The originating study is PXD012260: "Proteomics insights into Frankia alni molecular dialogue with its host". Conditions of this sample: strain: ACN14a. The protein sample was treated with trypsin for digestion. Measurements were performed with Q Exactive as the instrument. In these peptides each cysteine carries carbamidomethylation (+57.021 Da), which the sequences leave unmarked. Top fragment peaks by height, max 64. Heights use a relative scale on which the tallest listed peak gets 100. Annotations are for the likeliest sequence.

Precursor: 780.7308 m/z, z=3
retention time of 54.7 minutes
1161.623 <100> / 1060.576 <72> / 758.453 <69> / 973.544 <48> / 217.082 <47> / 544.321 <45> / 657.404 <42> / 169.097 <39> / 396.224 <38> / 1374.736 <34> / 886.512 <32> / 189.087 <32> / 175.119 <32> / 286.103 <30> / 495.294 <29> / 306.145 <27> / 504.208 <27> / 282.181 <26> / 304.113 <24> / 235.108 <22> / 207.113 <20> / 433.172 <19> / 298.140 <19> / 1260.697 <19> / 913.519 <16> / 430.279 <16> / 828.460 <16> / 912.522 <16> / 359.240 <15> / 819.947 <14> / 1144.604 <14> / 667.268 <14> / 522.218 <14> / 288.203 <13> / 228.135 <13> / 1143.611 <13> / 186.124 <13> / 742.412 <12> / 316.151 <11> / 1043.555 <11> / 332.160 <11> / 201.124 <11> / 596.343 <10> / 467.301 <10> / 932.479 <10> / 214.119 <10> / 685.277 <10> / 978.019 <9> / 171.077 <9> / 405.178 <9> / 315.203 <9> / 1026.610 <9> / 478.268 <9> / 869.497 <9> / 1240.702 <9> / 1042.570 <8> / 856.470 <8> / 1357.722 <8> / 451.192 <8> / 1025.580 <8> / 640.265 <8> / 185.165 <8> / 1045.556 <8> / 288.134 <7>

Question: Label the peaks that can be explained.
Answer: 175.119 y1 | 288.203 y2 | 359.240 y3 | 430.279 y4 | 544.321 y5 | 657.404 y6 | 758.453 y7 | 886.512 y8 | 973.544 y9 | 1060.576 y10 | 1161.623 y11 | 1260.697 y12 | 1374.736 y13 | 828.460 y16 2+ | 217.082 b2 | 304.113 b3 | 522.218 b5 | 685.277 b6 | 478.268 y9-H2O 2+ | 1042.570 y10-H2O | 1043.555 y10-NH3 | 1143.611 y11-H2O | 1144.604 y11-NH3 | 819.947 y16-NH3 2+ | 286.103 b3-H2O | 433.172 b4-H2O | 504.208 b5-H2O | 667.268 b6-H2O | 189.087 a2 | 169.097 PA internal | 186.124 NV-CO internal | 201.124 VT internal | 207.113 SF-CO internal | 214.119 NV internal | 228.135 IN internal | 235.108 SF internal | 282.181 PAI internal | 288.134 SFA-H2O internal | 306.145 SFA internal | 332.160 AYP internal | 396.224 PAIN internal | 495.294 PAINV internal | 596.343 PAINVT internal

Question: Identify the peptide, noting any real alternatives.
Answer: SESFAYPAINVTSSQTLNAALR (confidence 99%)

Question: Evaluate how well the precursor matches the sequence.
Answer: Calc. m/z 780.7325, error -2.2 ppm.

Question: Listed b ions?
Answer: b2, b3, b5 and b6.

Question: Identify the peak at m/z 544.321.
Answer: The signal at m/z 544.321 corresponds to y5, namely the last 5 residues (NAALR), charge 1+.

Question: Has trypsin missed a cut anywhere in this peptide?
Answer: It has none.